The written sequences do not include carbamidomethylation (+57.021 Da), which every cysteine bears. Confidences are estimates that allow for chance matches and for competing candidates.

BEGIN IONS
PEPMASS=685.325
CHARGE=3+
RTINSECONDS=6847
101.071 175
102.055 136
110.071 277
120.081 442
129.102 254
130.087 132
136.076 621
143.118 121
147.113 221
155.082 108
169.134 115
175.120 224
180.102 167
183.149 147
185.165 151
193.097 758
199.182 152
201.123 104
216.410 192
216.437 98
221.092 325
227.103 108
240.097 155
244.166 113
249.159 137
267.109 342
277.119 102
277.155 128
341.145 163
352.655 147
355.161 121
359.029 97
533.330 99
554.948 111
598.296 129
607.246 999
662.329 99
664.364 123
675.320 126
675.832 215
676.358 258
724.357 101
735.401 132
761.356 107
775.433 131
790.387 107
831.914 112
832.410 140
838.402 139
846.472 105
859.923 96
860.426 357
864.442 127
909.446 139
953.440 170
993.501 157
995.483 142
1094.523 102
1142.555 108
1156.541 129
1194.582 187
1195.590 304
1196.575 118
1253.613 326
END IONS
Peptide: HEPENPPPYEEAMSVSLK (prob. 0.99)
Mods: none; Elemental formula: C90H136N22O31S; Calculated mass: 2052.9463 Da; Share of listed intensity explained: 38%; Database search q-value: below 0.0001
Peaks accounted for: 102.055 Imm-E, 110.071 Imm-H, 129.102 y1-18, 130.087 y1-17, 136.076 Imm-Y, 147.113 y1, 267.109 b2, 341.145 PEN internal, 352.655 b6^2+, 533.330 y5, 607.246 b5, 664.364 y6, 675.832 y12^2+, 724.357 y13^2+, 735.401 y7, 864.442 y8, 993.501 y9, 1156.541 y10, 1253.613 y11

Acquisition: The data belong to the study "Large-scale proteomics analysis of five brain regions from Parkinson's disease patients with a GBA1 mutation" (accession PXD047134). The sample analysed here came from Homo sapiens. Conditions of this sample: material: brain tissue; clinical group: control. Enzyme: trypsin. The mass spectrometer used was Q Exactive HF, with HCD as the fragmentation method.